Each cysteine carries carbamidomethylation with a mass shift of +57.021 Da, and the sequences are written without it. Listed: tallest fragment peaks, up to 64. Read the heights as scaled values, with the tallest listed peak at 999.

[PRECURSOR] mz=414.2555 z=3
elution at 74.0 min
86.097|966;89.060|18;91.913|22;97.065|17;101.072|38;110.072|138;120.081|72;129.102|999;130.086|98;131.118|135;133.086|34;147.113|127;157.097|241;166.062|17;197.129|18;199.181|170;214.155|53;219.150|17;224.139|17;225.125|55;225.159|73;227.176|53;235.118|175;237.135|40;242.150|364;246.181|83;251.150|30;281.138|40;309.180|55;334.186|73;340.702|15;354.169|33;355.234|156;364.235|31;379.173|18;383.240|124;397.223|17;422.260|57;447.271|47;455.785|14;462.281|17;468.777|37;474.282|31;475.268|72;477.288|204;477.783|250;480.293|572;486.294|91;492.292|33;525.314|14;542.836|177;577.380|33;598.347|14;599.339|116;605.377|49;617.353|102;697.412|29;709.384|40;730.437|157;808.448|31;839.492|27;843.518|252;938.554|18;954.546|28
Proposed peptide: [+43.0058]-ILQLLHPHVK
Confidence: 99%
Next best: nothing close
Mods: carbamylation on the N-terminus
Elemental formula: C58H97N17O13
Matched intensity: 80%
Bond coverage: 9 of 9
Measured neutral mass: 1239.745 Da
Peaks accounted for: 147.113 y1, 246.181 y2, 383.240 y3, 480.293 y4, 617.353 y5, 309.180 y5²⁺, 730.437 y6, 843.518 y7, 422.260 y7²⁺, 486.294 y8²⁺, 542.836 y9²⁺, 157.097 b1, 130.086 y1-NH3, 462.281 y4-H2O, 954.546 y8-NH3, 477.783 y8-NH3²⁺, 129.102 a1, 199.181 int LL-CO, 214.155 int LQ-CO, 227.176 int LL, 235.118 int HP, 237.135 int HV, 242.150 int LQ, 251.150 int LH, 334.186 int PHV, 355.234 int LQL, 364.235 int LLH, 492.292 int QLLH, 86.097 imm. L/I, 101.072 imm. Q, 110.072 imm. H

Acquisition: The sample analysed here came from Homo sapiens. Recorded for this sample: strain: U2OS; treatment: untreated; time: 0 h; extract: His10-SUMO-2 conjugate purification (denaturing). Proteolysis: trypsin. The data were collected using HCD fragmentation.